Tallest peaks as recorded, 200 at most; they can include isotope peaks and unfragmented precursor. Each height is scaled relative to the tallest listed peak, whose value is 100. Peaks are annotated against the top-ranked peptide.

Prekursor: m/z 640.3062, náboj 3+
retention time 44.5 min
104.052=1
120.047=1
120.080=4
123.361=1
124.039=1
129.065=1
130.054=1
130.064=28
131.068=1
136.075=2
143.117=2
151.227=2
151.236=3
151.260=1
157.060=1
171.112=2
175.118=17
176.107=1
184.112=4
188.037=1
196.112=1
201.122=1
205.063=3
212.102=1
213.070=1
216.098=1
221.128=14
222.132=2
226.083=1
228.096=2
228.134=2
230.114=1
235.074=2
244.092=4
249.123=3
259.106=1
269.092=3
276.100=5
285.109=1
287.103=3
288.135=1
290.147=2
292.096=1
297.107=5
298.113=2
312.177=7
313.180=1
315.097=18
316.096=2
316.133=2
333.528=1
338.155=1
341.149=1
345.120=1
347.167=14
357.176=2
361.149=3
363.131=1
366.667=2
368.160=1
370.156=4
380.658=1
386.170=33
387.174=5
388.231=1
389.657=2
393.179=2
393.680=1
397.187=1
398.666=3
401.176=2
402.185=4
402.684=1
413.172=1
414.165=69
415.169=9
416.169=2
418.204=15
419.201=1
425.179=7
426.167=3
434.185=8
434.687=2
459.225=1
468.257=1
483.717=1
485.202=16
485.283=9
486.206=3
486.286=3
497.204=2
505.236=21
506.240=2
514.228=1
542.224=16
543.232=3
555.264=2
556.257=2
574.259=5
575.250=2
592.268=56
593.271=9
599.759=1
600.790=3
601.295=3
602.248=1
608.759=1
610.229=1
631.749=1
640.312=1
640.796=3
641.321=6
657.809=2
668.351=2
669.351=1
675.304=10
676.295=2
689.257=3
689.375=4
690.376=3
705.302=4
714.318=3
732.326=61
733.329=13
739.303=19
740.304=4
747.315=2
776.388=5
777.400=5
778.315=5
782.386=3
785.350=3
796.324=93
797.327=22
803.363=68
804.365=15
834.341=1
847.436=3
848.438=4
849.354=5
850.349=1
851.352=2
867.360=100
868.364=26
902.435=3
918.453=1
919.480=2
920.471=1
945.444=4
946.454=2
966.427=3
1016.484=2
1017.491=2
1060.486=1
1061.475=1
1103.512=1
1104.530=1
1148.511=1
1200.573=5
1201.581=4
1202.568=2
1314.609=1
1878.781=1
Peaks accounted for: 175.12 y1 +R; 312.18 y2 +H; 555.26 y4 +QD; 668.35 y5 +I; 782.39 y6 +N; 945.44 y7 +Y; 1016.48 y8 +A; 1103.51 y9 +S; 1200.57 y10 +P; 600.79 y10²⁺; 1314.61 y11 +N; 657.81 y11²⁺; 249.12 b2 +TF; 592.27 y10-NH3²⁺; 221.13 a2; 120.08 F immonium; 136.08 Y immonium; 222.13 a2 iso1; 313.18 y2 iso1; 601.30 y10²⁺ iso1; 669.35 y5 iso1; 946.45 y7 iso1; 1017.49 y8 iso1; 1201.58 y10 iso1
Interpretation: TFNELNPSAYNIQDHR - 90%
Modified residues: none; Formula: C83H123N25O28; Monoisotopic mass: 1917.8969 Da; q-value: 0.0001

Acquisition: Source organism: Arabidopsis thaliana. Sample details: material: seedlings; time: 1 week old; genotype: wild type; treatment: GFP-Trap pull-down; extract: GFP-Trap immunoprecipitate, on-bead digest. The proteins underwent trypsin digestion. Run on Orbitrap Eclipse, fragmented with HCD.